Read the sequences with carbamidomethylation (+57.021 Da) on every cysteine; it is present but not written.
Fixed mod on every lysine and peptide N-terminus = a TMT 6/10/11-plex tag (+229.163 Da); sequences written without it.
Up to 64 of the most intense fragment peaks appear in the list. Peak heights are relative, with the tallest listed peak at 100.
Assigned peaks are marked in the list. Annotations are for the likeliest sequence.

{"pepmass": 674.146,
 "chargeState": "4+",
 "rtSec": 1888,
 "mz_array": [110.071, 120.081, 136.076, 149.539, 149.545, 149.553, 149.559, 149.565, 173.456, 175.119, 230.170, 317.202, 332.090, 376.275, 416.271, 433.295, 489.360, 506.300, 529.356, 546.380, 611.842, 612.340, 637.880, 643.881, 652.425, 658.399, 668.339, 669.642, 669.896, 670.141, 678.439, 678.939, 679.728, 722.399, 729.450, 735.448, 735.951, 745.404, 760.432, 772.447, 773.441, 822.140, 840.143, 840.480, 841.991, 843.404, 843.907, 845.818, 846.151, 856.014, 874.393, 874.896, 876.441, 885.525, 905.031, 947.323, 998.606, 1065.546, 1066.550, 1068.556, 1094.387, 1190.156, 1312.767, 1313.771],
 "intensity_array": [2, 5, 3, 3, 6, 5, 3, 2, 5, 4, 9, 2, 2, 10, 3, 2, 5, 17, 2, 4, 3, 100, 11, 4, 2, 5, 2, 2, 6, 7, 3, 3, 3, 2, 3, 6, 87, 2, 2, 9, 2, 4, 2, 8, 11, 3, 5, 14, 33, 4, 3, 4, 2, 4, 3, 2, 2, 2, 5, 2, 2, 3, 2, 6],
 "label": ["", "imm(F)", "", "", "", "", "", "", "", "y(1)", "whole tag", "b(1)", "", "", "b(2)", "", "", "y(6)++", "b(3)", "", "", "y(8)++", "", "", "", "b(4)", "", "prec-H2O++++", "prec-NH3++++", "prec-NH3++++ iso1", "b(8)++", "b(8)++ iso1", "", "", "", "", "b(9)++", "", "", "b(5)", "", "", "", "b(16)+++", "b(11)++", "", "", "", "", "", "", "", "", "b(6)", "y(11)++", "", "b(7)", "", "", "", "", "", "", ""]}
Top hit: SVLENLIKDPDKFQFGR
Reliability: near certain, 99%
PTMs: only the fixed ones; Chemical formula: C115[13C]12H204N27[15N]3O33; Intensity explained: 60%; Cleavages seen: 11 of 16; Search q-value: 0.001; Observed mass: 2692.555 Da; Order not shown by the fragments: P10-D11, K12-G16

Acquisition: Species sampled: Homo sapiens. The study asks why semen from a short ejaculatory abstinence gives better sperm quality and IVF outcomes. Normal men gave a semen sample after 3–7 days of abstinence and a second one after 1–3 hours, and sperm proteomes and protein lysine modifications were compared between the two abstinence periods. The sample: material: sperm from semen; clinical group: normal. Digested with trypsin. MS2 spectra: HCD, acquired on Orbitrap Fusion.